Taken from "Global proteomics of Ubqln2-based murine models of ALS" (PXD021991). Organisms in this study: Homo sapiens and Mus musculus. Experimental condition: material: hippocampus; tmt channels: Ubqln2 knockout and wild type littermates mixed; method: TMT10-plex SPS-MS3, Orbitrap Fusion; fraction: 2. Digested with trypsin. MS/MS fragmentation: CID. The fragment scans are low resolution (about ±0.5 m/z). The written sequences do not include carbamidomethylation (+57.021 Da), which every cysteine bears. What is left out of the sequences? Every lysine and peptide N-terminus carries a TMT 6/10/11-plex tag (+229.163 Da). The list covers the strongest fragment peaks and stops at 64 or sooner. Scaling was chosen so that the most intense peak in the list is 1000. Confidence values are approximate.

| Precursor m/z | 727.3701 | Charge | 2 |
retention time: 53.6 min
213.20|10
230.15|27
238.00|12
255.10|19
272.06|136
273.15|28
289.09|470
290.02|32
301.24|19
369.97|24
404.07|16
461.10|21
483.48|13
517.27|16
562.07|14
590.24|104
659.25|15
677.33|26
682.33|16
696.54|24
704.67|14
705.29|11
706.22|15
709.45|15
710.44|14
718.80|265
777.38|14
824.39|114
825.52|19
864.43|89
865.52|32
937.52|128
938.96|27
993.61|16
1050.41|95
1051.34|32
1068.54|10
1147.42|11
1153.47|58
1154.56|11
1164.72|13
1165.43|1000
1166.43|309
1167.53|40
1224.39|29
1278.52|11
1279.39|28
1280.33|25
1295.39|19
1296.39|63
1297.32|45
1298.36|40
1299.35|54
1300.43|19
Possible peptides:
  ACESFLLDNR (99%)
Chemical formula: C59[13C]4H101N16[15N]O20S
Theoretical neutral mass: 1452.7234 Da
Precursor error: +1.5 ppm
Intensity explained: 72%
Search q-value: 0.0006
Taxon: Mus musculus
Precursor neutral mass: 1452.726 Da
Residues whose order the peaks leave open: none
Peaks accounted for: 272.06: y2-NH3+, 289.09: y2+, 461.10: b2+, 590.24: b3+, 677.33: b4+, 824.39: b5+, 825.52: b5+ isotope, 864.43: y7+, 865.52: y7+ isotope, 937.52: b6+, 1050.41: b7+, 1051.34: b7+ isotope, 1153.47: y9+, 1154.56: y9+ isotope, 1165.43: b8+, 1166.43: b8+ isotope, 1279.39: b9+, 1280.33: b9+ isotope